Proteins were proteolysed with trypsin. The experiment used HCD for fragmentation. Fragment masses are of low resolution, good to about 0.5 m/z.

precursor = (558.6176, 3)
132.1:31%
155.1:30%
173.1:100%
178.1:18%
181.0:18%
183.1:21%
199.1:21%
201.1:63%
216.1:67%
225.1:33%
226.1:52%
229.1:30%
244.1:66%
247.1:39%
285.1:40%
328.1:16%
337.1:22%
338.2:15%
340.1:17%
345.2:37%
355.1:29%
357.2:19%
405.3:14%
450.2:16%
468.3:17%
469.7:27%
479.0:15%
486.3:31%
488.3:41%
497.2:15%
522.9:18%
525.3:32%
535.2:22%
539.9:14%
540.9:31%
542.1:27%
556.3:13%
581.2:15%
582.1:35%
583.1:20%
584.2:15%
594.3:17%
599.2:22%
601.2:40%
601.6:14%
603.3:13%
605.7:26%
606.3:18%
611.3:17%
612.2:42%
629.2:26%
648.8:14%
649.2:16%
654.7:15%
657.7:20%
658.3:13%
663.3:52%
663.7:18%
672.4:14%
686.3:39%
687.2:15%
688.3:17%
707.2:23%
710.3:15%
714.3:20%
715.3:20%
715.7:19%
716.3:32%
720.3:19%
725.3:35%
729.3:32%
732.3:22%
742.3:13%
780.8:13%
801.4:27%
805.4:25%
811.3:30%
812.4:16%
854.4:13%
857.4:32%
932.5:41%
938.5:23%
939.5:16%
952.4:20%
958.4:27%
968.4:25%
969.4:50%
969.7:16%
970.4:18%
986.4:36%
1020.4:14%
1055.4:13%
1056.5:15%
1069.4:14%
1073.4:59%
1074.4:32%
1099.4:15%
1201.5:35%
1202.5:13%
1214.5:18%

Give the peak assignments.
y1+ +L at 132.1; y2+ +D at 247.1; y4+ +KL at 488.3; y5+ +D at 603.3; y6+ +E at 732.3; y8+ +SL at 932.5; y9+ +H at 1069.4; y9++ at 535.2; y13++ at 780.8; b2+ +LS at 201.1; b6+ at 742.3; b11++ at 657.7; y2-H2O+ at 229.1; b2-H2O+ at 183.1; a2+ at 173.1

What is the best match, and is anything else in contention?
LSQEFHSLEDKLDL (prob. 0.99)

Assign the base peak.
The annotation at m/z 173.1 is a2+, which stands for the first 2 residues (LS), charge 1+, minus CO.